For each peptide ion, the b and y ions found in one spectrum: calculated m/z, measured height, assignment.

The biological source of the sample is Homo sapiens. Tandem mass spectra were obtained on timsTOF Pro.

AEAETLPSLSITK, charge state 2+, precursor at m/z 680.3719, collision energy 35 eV
248.160 39 y2
272.124 100 b3
361.245 29 y3
401.167 51 b4
448.277 36 y4
502.214 51 b5
561.361 33 y5
615.298 43 b6
648.393 30 y6
712.351 20 b7
745.445 37 y7
799.383 48 b8
858.529 66 y8
912.467 93 b9
959.577 91 y9
1088.620 42 y10
1159.657 52 y11
1288.699 20 y12

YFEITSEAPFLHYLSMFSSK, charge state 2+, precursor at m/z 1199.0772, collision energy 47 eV
311.139 11 b2
321.177 50 y3
440.182 56 b3
553.266 8 b4
599.286 77 y5
654.313 100 b5
686.318 74 y6
741.345 83 b6
941.425 42 b8
1456.729 71 y12

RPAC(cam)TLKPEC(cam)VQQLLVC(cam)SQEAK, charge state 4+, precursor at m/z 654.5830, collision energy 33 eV
475.251 81 y4
527.279 63 b9++
562.283 100 y5
652.337 70 y11++
656.829 58 b11++
699.361 42 b6
701.872 93 y12++
720.858 60 b12++
722.314 91 y6
784.887 70 b13++
821.382 38 y7
827.456 38 b7
841.429 30 b14++
846.408 29 y14++
934.466 7 y8
1312.650 28 b11

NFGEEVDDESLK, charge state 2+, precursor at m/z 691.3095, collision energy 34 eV
262.119 34 b2
319.140 42 b3
347.229 22 y3
448.183 40 b4
476.271 100 y4
577.225 11 b5
591.298 48 y5
676.294 41 b6
706.325 27 y6
791.321 32 b7
805.394 76 y7
934.436 30 y8
1063.479 39 y9
1120.500 66 y10
1267.569 13 y11

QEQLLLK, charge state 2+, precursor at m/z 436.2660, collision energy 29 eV
260.197 78 y2
373.281 60 y3
386.167 63 b3
486.365 81 y4
499.251 65 b4
612.335 22 b5
614.424 100 y5
743.466 26 y6